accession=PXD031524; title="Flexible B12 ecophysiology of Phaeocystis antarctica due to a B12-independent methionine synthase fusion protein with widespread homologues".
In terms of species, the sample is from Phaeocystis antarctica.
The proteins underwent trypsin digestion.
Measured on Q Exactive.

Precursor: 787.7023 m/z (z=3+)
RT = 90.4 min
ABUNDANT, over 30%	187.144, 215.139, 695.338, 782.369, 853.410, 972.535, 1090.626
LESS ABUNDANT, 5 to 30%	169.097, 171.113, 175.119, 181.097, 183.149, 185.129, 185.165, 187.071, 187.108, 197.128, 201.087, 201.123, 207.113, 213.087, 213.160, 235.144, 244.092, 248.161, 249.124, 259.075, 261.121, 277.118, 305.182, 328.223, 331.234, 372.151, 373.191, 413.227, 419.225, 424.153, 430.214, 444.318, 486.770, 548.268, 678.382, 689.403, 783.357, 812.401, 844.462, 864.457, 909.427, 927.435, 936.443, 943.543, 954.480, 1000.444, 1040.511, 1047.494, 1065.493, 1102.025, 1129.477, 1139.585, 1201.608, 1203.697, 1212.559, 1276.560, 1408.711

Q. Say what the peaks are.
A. 187.14 a2, 197.13 b2-H2O, 215.14 b2, 244.09 EN internal, 248.16 y2, 249.12 FE-CO internal, 277.12 FE internal, 305.18 y3, 328.22 b3, 419.23 y4, 424.15 FEM[Oxidation] internal, 548.27 y5, 695.34 y6, 782.37 y7, 853.41 y8, 936.44 y9-CH4SO, 1000.44 y9, 1065.49 y10-CH4SO, 1129.48 y10, 1212.56 y11-CH4SO, 1276.56 y11

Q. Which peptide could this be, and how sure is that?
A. TIIWNGPM[Oxidation]GVFEM[Oxidation]ASFENGTK - 99%

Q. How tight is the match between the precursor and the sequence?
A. The theoretical m/z is 787.7012, which gives an error of +1.4 ppm.

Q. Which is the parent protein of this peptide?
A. Phosphoglycerate kinase (PANT1444_LOCUS7628, A0A7S0HER1), residues 346 to 366.